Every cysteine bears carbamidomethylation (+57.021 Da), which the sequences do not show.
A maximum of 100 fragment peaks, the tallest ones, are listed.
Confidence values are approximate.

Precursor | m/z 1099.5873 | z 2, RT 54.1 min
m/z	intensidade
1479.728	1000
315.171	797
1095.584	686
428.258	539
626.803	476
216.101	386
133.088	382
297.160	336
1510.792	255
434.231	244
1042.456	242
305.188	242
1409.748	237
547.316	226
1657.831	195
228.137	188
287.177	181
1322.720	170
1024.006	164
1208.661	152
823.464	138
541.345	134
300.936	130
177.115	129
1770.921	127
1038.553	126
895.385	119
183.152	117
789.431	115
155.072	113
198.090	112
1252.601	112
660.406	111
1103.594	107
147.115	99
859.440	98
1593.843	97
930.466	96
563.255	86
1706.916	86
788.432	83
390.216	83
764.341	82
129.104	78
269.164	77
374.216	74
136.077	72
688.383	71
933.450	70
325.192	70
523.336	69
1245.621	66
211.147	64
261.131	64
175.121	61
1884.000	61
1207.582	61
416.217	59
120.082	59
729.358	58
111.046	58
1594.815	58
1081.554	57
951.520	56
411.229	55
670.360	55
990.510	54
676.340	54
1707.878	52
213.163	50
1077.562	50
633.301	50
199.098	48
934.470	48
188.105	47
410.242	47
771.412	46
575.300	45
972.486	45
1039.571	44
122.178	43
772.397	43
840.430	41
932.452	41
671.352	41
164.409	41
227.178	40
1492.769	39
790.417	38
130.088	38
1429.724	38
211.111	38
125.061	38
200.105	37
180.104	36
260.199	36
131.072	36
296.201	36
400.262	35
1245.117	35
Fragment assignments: y1+ = 147.12, y3+ = 305.19, y4+ = 434.23, y5+ = 547.32, y6+ = 660.41, y7+ = 823.46, y8+ = 951.52, y9+ = 1038.55, y10+ = 1095.58, y11+ = 1208.66, y12+ = 1322.72, y13+ = 1409.75, y14+ = 1510.79, y15+ = 1657.83, y16+ = 1770.92, y17+ = 1884.00, b2+ = 216.10, b3+ = 315.17, b4+ = 428.26, b5+ = 541.35, b6+ = 688.38, b7+ = 789.43, b9+ = 990.51, b10+ = 1103.59, y1-H2O+ = 129.10, y1-NH3+ = 130.09, y4-H2O+ = 416.22, y10-H2O+ = 1077.56, y14-H2O+ = 1492.77, y15-CH4SO+ = 1593.84, y16-CH4SO+ = 1706.92, b2-H2O+ = 198.09, b3-H2O+ = 297.16, b4-H2O+ = 410.24, b4-NH3+ = 411.23, b5-H2O+ = 523.34, b6-H2O+ = 670.36, b6-NH3+ = 671.35, b7-H2O+ = 771.41, b7-NH3+ = 772.40, b8-NH3+ = 859.44, b9-H2O+ = 972.49, a2+ = 188.11, a3+ = 287.18, a4+ = 400.26, int. VI = 213.16, int. II = 227.18, int. NI = 228.14, int. IM(+15.99) = 261.13, int. IIM(+15.99) = 374.22, immonium Y = 136.08
Shortlist: {"NTVIIM(+15.99)TSNIGSQYLLEGTK": "99%"}
Calculated monoisotopic mass: 2197.1300 Da
Matched intensity: 60%
Backbone bonds with an ion: 17 of 19
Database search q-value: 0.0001
Source protein: Chaperone protein ClpB (clpB, A0A2X0QM83)

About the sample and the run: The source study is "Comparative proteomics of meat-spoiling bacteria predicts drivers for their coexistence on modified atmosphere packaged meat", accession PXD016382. Sample conditions: material: bacterial cells; medium: meat simulation medium; time: exponential growth phase. For digestion, trypsin was used. Recorded with HCD fragmentation (instrument: Q Exactive HF-X).